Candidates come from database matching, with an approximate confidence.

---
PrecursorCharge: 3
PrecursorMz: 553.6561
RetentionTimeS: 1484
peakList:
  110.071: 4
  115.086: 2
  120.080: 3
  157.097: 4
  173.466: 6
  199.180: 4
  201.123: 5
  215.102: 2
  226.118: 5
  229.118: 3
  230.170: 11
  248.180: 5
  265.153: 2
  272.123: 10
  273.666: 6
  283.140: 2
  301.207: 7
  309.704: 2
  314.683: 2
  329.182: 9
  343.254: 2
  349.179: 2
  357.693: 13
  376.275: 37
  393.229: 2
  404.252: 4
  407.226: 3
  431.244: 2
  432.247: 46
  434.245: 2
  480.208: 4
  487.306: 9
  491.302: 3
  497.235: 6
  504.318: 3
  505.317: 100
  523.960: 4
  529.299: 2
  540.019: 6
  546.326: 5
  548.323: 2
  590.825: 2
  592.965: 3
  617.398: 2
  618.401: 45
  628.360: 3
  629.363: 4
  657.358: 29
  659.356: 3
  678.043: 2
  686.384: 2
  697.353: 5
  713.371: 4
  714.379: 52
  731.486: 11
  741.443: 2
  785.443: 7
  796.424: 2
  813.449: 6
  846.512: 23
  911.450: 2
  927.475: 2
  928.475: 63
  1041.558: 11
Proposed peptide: (+229.16)-AMPQGVDLIEK(+229.16) (prob. 0.99)
Modifications: a TMT 6/10/11-plex tag on the N-terminus and a TMT 6/10/11-plex tag on K11; Elemental formula: C68[13C]8H129N15[15N]2O21S; Mass error: -0.8 ppm; Bonds covered: 10 of 10; Neutral mass: 1657.946 Da; Order not fixed by the main ion series: none
Interpreted peaks: [(157.097, "int GV"), (201.123, "int DL-CO"), (215.102, "int VD"), (226.118, "int PQ"), (229.118, "int DL"), (230.170, "tag ion"), (272.123, "int GVD"), (283.140, "int PQG"), (301.207, "b1"), (309.704, "y3++"), (376.275, "y1"), (404.252, "a2"), (432.247, "b2"), (487.306, "y2-H2O"), (497.235, "int PQGVD"), (505.317, "y2"), (529.299, "b3"), (618.401, "y3"), (629.363, "a4"), (657.358, "b4"), (686.384, "a5"), (697.353, "b5-NH3"), (714.379, "b5"), (731.486, "y4"), (796.424, "b6-NH3"), (813.449, "b6"), (846.512, "y5"), (911.450, "b7-NH3"), (928.475, "b7"), (1041.558, "b8")]

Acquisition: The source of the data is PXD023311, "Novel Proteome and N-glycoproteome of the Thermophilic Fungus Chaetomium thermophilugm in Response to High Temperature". Taxonomy: Thermochaetoides thermophila. The sample: strain: CGMCC 3.17990; material: mycelium; medium: CCM medium; time: 3 days growth; temperature: 30, 50 and 55 °C mixed in one TMT set; fraction: 1. The digesting enzyme was trypsin. Which instrument and fragmentation? Q Exactive Plus and HCD.